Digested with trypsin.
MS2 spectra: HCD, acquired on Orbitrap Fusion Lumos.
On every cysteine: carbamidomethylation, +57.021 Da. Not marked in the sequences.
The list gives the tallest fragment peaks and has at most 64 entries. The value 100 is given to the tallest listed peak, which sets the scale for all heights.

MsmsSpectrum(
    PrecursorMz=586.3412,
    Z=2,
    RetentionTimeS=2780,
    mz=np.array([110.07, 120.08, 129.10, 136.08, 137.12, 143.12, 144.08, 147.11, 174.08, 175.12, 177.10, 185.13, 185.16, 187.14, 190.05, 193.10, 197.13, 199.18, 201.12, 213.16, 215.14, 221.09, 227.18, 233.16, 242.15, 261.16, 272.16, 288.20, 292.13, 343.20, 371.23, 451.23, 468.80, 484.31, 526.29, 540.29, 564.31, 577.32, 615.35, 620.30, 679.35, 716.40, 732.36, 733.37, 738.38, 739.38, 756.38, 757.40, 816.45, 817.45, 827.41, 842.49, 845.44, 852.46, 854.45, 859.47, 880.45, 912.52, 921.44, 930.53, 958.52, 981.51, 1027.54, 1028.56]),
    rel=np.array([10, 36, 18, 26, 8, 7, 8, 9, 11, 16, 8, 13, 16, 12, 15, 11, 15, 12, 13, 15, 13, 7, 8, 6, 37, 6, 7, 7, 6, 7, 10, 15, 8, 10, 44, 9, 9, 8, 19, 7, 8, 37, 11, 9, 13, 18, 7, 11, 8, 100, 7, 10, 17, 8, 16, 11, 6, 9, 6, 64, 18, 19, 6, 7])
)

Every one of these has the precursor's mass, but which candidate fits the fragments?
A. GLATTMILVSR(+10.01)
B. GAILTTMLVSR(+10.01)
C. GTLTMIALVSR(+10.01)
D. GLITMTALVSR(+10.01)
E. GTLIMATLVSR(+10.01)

Pick B, GAILTTMLVSR(+10.01). Matched ions (b and y): 7 for A, 9 for B, 4 for C, 4 for D and 4 for E.

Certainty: almost certain, 99%
Matched peaks: 185.13 y1 | 242.15 b3 | 272.16 y2 | 371.23 y3 | 484.31 y4 | 615.35 y5 | 716.40 y6 | 817.45 y7 | 912.52 y8-H2O | 930.53 y8